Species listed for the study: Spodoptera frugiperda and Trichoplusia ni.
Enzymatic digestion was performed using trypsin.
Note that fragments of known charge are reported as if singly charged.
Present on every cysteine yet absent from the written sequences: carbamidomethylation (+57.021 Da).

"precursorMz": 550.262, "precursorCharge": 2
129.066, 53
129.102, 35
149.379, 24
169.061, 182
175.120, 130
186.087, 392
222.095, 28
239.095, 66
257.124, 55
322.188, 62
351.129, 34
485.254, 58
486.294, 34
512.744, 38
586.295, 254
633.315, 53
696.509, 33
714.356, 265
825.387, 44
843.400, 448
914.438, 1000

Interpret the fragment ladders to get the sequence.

Taking the precursor at m/z 550.262 with its charge of 2+, we get a neutral mass of 1098.509 Da.

y series from the C-terminal end, starting value H2O + H+ (19.018):
y1 175.120: +156.102 = R
y2 322.188: +147.068 = F
y3 485.254: +163.066 = Y
y4 586.295: +101.041 = T
y5 714.356: +128.061 = Q
y6 843.400: +129.044 = E
y7 914.438: +71.038 = A
Intact peptide (MH+) less the final y ion: 185.08 = a gap, perhaps A + N, or G + Q

The b series is read from the N-terminus and starts from a proton (1.007):
b2 186.087: +185.080 = a gap, perhaps A + N, or G + Q
b3 257.124: +71.037 = A

The steps fix {185.080}AEQTYFR, where a mass stands for residues that they leave open.

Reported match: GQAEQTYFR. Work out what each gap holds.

185.080 = GQ (calculated 185.080)
Whole peptide: calculated 1098.509 Da, measured 1098.509.

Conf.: secure
Explained peaks: 914.44 is y7, 843.40 is y6, 186.09 is b2, 714.36 is y5, 586.30 is y4, 169.06 is b2-NH3, 175.12 is y1, 322.19 is y2, 485.25 is y3, 257.12 is b3, 825.39 is y6-H2O, 512.74 is y8-H2O²⁺